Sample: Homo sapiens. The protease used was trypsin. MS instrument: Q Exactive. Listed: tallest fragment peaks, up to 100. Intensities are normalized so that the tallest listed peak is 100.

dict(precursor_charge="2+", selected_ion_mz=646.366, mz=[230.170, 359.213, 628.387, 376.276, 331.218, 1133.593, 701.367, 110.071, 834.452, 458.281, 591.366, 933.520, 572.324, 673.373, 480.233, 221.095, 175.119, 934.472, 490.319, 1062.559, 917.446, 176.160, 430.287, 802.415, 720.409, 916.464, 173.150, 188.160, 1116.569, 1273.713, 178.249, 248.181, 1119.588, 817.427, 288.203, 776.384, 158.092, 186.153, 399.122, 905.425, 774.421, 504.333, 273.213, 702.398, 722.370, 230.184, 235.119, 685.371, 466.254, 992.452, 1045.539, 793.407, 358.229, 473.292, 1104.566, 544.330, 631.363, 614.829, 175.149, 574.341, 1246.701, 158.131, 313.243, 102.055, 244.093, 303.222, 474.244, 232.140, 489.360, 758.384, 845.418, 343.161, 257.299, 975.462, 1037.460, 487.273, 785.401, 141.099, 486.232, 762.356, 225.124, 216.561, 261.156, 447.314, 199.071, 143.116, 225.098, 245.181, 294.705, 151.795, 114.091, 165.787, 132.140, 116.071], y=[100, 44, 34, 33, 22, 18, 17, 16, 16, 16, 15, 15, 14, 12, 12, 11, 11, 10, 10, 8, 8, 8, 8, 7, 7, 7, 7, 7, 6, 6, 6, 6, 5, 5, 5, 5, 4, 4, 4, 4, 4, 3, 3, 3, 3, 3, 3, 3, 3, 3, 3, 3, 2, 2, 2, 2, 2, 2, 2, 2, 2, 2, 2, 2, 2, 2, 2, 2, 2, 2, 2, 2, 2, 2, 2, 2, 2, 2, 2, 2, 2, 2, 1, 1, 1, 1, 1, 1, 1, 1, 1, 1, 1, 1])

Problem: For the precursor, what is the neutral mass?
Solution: 1290.717 Da, where the mass equals 2 times (m/z − 1.00728).

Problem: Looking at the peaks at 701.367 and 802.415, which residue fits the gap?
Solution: The observed gap, 101.048, agrees with the residue mass of threonine (T), 101.048.

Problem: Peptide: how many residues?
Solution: Residues: 7.

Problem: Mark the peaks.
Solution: tag ion (230.170) | b_1 (359.213) | y_1 (376.276) | a_1 (331.218) | b_4 (701.367) | y_5 (834.452) | b_2 (458.281) | y_3 (591.366) | y_6 (933.520) | b_3 (572.324) | a_4 (673.373) | y_2 (490.319) | a_2 (430.287) | b_5 (802.415) | y_4 (720.409) | b_6 (916.464) | y_5-NH3 (817.427) | a_5 (774.421) | y_4-H2O (702.398) | y_2-NH3 (473.292) | a_3 (544.330) | y_3-NH3 (574.341) | imm E (102.055) | int. VNE (343.161)

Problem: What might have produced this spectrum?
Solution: (+229.16)-EVNETNK(+229.16)
P(correct): 0.99

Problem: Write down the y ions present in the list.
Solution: y1, y2, y3, y4, y5 and y6.

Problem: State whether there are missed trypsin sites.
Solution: Missed sites: 0.